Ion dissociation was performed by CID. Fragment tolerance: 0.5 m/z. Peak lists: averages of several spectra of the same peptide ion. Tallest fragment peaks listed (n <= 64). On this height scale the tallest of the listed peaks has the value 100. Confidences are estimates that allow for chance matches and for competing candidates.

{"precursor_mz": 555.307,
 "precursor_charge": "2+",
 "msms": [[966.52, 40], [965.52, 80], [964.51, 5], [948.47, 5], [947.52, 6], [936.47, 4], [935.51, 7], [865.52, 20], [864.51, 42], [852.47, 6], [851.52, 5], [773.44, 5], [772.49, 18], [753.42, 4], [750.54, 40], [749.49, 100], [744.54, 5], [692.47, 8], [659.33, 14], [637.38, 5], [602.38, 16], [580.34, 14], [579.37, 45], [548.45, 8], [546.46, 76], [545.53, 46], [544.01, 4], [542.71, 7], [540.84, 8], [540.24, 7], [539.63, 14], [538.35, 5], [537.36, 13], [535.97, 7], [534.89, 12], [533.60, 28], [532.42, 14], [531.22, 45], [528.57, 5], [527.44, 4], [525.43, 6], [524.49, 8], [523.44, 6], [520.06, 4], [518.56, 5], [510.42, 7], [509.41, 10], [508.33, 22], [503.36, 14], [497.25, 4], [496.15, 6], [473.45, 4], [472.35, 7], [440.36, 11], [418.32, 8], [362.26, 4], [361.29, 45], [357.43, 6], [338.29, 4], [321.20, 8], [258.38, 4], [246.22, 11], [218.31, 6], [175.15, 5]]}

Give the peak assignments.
{"y1 +R": 175.15, "y2 +Y": 338.29, "y4 +GL": 508.33, "y5 +A": 579.37, "y6 +I": 692.47, "y7 +G": 749.49, "y8 +D": 864.51, "b1 +[iTRAQ4plex]-T": 246.22, "b2 +D": 361.29, "b3 +G": 418.32, "b4 +I": 531.22, "b5 +A": 602.38, "b6 +G": 659.33, "b7 +L": 772.49, "b8 +Y": 935.51, "y2-NH3": 321.20, "a1": 218.31, "a4": 503.36, "a7": 744.54, "prec-H2O^2+": 546.46, "b2 isotope": 362.26, "b4 isotope": 532.42, "y5 isotope": 580.34, "y7 isotope": 750.54, "b7 isotope": 773.44, "y8 isotope": 865.52, "b8 isotope": 936.47}

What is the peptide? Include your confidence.
[iTRAQ4plex]-TDGIAGLYR (very strong)

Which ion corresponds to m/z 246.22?
m/z 246.22 corresponds to b1, i.e. the first residue (T), charge 1+.